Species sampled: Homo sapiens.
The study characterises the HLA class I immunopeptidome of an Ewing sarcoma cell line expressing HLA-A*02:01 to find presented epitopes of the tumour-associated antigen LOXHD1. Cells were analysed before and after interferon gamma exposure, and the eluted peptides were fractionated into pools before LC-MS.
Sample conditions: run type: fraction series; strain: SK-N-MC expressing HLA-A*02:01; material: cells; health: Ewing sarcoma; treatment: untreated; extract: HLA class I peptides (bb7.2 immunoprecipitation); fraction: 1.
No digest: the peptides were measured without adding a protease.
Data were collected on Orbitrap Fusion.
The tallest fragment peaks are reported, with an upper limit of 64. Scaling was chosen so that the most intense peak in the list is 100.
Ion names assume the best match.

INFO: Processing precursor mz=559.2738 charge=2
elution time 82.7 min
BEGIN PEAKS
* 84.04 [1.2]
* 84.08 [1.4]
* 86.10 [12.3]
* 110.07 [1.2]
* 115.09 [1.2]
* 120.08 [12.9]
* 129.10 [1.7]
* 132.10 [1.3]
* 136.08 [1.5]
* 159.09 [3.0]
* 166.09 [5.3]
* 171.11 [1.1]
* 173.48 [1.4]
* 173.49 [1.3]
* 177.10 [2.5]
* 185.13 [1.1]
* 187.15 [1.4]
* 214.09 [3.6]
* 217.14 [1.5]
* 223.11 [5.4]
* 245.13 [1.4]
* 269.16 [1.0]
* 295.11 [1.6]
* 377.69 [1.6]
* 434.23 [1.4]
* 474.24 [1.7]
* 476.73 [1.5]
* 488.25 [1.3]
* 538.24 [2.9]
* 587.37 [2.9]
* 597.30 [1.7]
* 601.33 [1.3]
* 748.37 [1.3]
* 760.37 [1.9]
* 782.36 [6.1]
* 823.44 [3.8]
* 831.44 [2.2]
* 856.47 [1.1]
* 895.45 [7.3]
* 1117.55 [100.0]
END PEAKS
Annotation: imm(K-NH3) 84.08, imm(L/I) 86.10, imm(F) 120.08, y(1) 166.09, y(2) 223.11, b(2) 295.11, b(4)-CH4SO 474.24, b(8)++ 476.73, KDPF internal 488.25, b(4) 538.24, b(6) 782.36, y(7) 823.44, b(7)-CH4SO 831.44, b(7) 895.45, prec 1117.55
Proposed peptides:
1. FM[+15.9949]KDPFLGF, 99%
Molecular formula: C55H76N10O13S | Calculated monoisotopic mass: 1116.5314 Da | Precursor mass error: +1.5 ppm | Share of listed intensity explained: 80% | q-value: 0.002 | Neutral mass: 1116.533 Da | Order not fixed by the main ion series: F1-M2, K3-D4, P5-F6